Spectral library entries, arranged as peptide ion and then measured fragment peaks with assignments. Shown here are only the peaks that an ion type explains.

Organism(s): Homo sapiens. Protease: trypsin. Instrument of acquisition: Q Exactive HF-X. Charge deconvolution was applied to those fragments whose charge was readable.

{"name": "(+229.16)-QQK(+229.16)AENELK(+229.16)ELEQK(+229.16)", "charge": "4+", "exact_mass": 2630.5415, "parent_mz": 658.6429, "moz": [2631.546, 230.170, 376.275, 1286.709, 2128.223, 1886.095, 2274.314, 504.335, 633.377, 746.461, 358.229, 1399.793, 2256.286, 1345.845, 875.504, 1999.177, 843.544, 1858.099, 1157.666, 1588.931, 1757.052, 914.580, 1789.009, 1232.760, 2146.276, 330.234], "ab": [100, 17, 5, 5, 4, 4, 4, 3, 3, 3, 3, 3, 3, 3, 2, 2, 2, 2, 2, 2, 2, 2, 2, 2, 1, 1], "ann": ["precursor", "tag ion", "y1", "b7", "b12", "b10", "y13", "y2", "y3", "y4", "b1", "b8", "b13", "y7", "y5", "b11", "b3", "a10", "b6", "y9", "b9", "b4", "y11", "y6", "y12", "a1"]}
ID confidence: 0.99

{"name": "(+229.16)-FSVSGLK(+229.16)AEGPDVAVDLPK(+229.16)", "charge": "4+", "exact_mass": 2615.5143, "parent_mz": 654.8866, "moz": [1646.917, 473.329, 1377.815, 230.170, 376.276, 1177.735, 1745.986, 1817.023, 2031.118, 1434.837, 1248.773, 237.168, 701.440, 270.108, 586.413, 1349.822, 213.087, 120.081, 377.239, 707.394, 563.339, 286.140, 143.118, 1628.912, 464.271, 800.509, 171.113, 650.371, 1717.993, 1149.741, 1220.777, 102.055, 349.244, 215.103], "ab": [100, 91, 42, 36, 28, 25, 24, 21, 19, 19, 17, 12, 11, 9, 9, 7, 6, 5, 5, 5, 4, 4, 4, 3, 3, 3, 3, 3, 3, 3, 3, 3, 2, 2], "ann": ["b12", "y2", "b9", "tag ion", "y1", "b7", "b13", "b14", "b16", "b10", "b8", "y2^2", "y4", "internal GPD", "y3", "a9", "internal PD", "imm F", "b1", "b5", "b3", "internal DVA", "internal GL-28", "b12-18", "b2", "y5", "internal GL", "b4", "a13", "a7", "a8", "imm E", "a1", "internal DV"]}
ID confidence: 0.99

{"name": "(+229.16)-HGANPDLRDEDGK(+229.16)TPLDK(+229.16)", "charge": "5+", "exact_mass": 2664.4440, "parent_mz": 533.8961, "moz": [230.170, 110.071, 1845.050, 2057.129, 376.275, 184.118, 491.303, 609.331, 212.629, 424.251, 495.287, 1216.767, 701.440, 367.229, 604.388], "ab": [100, 62, 61, 42, 39, 28, 25, 24, 19, 18, 16, 16, 12, 11, 9], "ann": ["tag ion", "imm H", "y12", "y14", "y1", "b1^2", "y2", "b4", "b2^2", "b2", "b3", "y7", "y4", "b1", "y3"]}
ID confidence: 0.99